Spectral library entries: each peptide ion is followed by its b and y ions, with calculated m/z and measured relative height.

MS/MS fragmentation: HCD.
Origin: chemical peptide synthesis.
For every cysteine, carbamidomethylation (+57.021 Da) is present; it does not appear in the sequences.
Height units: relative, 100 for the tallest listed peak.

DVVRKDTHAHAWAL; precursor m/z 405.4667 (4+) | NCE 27
132.10, 84.2 [y1]
203.14, 11.4 [y2]
215.10, 6.2 [b2]
357.20, 3.0 [b6^2]
387.20, 14.5 [b10^3]
410.88, 14.2 [b11^3]
472.91, 69.9 [b12^3]
476.25, 8.9 [b8^2]
496.59, 79.4 [b13^3]
511.77, 5.7 [b9^2]
580.30, 38.5 [b10^2]
615.82, 100.0 [b11^2]
708.86, 27.0 [b12^2]
713.39, 17.0 [b6]
1022.54, 3.5 [b9]

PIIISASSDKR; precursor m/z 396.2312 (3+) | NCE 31
152.11, 1.6 [y2^2]
175.12, 16.0 [y1]
209.62, 1.5 [y3^2]
211.14, 41.3 [b2]
253.14, 7.3 [y4^2]
296.66, 18.2 [y5^2]
303.21, 62.1 [y2]
324.23, 20.4 [b3]
332.17, 8.0 [y6^2]
375.69, 23.1 [y7^2]
418.24, 10.1 [y3]
432.23, 24.2 [y8^2]
437.31, 7.4 [b4]
488.77, 15.8 [y9^2]
505.27, 19.3 [y4]
524.34, 5.4 [b5]
545.32, 4.2 [y10^2]
592.30, 37.4 [y5]
663.34, 23.5 [y6]
750.37, 100.0 [y7]
863.46, 30.8 [y8]
976.54, 2.7 [y9]

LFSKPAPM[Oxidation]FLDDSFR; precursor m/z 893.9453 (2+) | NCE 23
175.12, 1.9 [y1]
261.16, 7.3 [b2]
348.19, 13.7 [b3]
409.22, 17.8 [y3]
476.29, 18.6 [b4]
524.25, 15.6 [y4]
572.26, 3.0 [y9^2]
573.34, 3.4 [b5]
639.27, 3.2 [y5]
644.38, 13.6 [b6]
656.31, 9.1 [y11^2]
720.35, 18.4 [y12^2]
752.36, 2.7 [y6]
763.87, 28.3 [y13^2]
837.40, 7.5 [y14^2]
888.46, 2.8 [b8]
899.43, 2.7 [y7]
1143.51, 17.9 [y9]
1148.62, 1.3 [b10]
1214.55, 3.7 [y10]
1263.64, 7.5 [b11]
1311.60, 100.0 [y11]
1378.67, 7.9 [b12]
1526.73, 2.3 [y13]

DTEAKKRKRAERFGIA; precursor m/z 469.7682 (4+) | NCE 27
217.08, 7.4 [b2]
346.12, 0.5 [b3]
415.23, 0.7 [b7^2]
444.61, 1.5 [y11^3]
487.30, 3.7 [y12^3]
490.61, 0.6 [b12^3]
510.98, 27.5 [y13^3]
524.31, 0.8 [y9^2]
554.00, 100.0 [y14^3]
587.68, 16.1 [y15^3]
596.34, 0.9 [b15^3]

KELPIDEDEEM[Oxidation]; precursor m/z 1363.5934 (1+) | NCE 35
166.05, 22.1 [y1]
258.14, 18.8 [b2]
295.10, 22.9 [y2]
371.23, 100.0 [b3]
424.14, 5.1 [y3]
468.28, 32.1 [b4]
539.17, 7.2 [y4]
581.37, 61.4 [b5]
696.39, 84.7 [b6]
825.44, 24.8 [b7]
896.32, 3.5 [y7]
940.46, 29.8 [b8]
993.37, 37.9 [y8]
1069.50, 11.6 [b9]
1106.46, 6.2 [y9]
1198.55, 5.1 [b10]

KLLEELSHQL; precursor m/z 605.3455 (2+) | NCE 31
132.10, 6.8 [y1]
242.19, 22.4 [b2]
260.16, 20.1 [y2]
355.27, 18.3 [b3]
397.22, 37.3 [y3]
475.77, 20.3 [b8^2]
539.80, 59.4 [b9^2]
597.34, 30.2 [y5]
726.38, 29.5 [y6]
813.47, 24.7 [b7]
855.42, 42.6 [y7]
950.53, 81.6 [b8]
968.50, 100.0 [y8]
1081.59, 44.9 [y9]

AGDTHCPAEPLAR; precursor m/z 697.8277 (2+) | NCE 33
129.07, 0.9 [b2]
175.12, 14.1 [y1]
244.09, 5.2 [b3]
345.14, 2.7 [b4]
456.29, 27.6 [y4]
457.23, 3.3 [y8^2]
482.20, 20.4 [b5]
518.71, 2.1 [b10^2]
525.76, 11.8 [y9^2]
576.28, 9.8 [y10^2]
585.34, 2.7 [y5]
633.80, 3.3 [y11^2]
642.23, 25.1 [b6]
656.37, 5.4 [y6]
662.31, 2.6 [y12^2]
753.43, 100.0 [y7]
913.46, 50.8 [y8]
939.36, 7.3 [b9]
1050.51, 10.0 [y9]

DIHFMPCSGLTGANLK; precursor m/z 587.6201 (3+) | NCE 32
147.11, 6.4 [y1]
260.20, 6.3 [y2]
302.18, 5.7 [y6^2]
366.18, 32.0 [b3]
374.24, 11.8 [y3]
445.28, 11.2 [y4]
502.30, 47.9 [y5]
513.25, 61.1 [b4]
559.29, 8.7 [y11^2]
603.35, 100.0 [y6]
644.29, 80.9 [b5]
716.43, 16.6 [y7]
741.34, 6.8 [b6]
773.45, 28.4 [y8]
860.48, 29.3 [y9]
901.37, 9.8 [b7]
1045.42, 28.3 [b9]